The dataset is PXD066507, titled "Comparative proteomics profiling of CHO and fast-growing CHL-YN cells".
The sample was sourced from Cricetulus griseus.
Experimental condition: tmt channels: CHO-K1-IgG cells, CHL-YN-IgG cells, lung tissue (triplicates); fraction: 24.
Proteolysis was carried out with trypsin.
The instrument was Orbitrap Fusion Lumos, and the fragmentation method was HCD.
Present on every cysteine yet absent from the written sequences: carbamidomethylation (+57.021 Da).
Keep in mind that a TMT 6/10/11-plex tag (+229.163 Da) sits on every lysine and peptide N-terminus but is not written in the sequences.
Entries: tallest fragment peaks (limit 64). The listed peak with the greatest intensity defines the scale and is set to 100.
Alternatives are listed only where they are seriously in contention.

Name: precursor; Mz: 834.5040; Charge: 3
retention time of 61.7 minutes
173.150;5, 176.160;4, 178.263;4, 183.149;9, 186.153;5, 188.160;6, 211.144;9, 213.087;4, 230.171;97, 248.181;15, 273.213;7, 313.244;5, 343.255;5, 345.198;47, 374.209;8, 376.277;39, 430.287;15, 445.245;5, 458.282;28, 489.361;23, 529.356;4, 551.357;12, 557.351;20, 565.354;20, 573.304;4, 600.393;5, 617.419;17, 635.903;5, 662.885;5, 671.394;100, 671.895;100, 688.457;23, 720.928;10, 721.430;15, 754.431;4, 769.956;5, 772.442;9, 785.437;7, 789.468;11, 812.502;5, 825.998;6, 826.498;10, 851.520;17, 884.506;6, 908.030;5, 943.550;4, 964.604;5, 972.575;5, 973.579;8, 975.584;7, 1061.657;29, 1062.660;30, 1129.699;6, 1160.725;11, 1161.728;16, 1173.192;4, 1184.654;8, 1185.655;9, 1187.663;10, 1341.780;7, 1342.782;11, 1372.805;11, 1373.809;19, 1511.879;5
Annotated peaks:
m/z 376.277: y1+
m/z 489.361: y2+
m/z 617.419: y3+
m/z 688.457: y4+
m/z 851.520: y5+
m/z 964.604: y6+
m/z 1061.657: y7+
m/z 1160.725: y8+
m/z 1372.805: y10+
m/z 345.198: b1+
m/z 458.282: b2+
m/z 557.351: b3+
m/z 671.394: b4+
m/z 772.442: b5+
m/z 1129.699: b6+
m/z 565.354: b6++
m/z 1341.780: b8+
m/z 720.928: b9++
m/z 825.998: b11++
m/z 600.393: y3-NH3+
m/z 754.431: b5-H2O+
m/z 662.885: b8-NH3++
m/z 430.287: a2+
m/z 529.356: a3+
m/z 183.149: PL-CO internal
m/z 211.144: PL internal
m/z 213.087: PD internal
m/z 374.209: PLY internal
m/z 445.245: PLYA internal
m/z 573.304: PLYAQ internal
m/z 230.171: whole tag
m/z 721.430: b9++ iso1
m/z 826.498: b11++ iso1
m/z 1062.660: y7+ iso1
m/z 1161.728: y8+ iso1
m/z 1342.782: b8+ iso1
Plausible peptides:
1. DIVNTKPDVPLYAQLK, 0.99
Elemental formula: C107[13C]12H196N23[15N]3O31
Calculated monoisotopic mass: 2500.4873 Da
Matched intensity: 70%
Bonds covered: 14 of 15
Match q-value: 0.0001
Observed mass: 2500.490 Da
Residues whose order the peaks leave open: P7-D8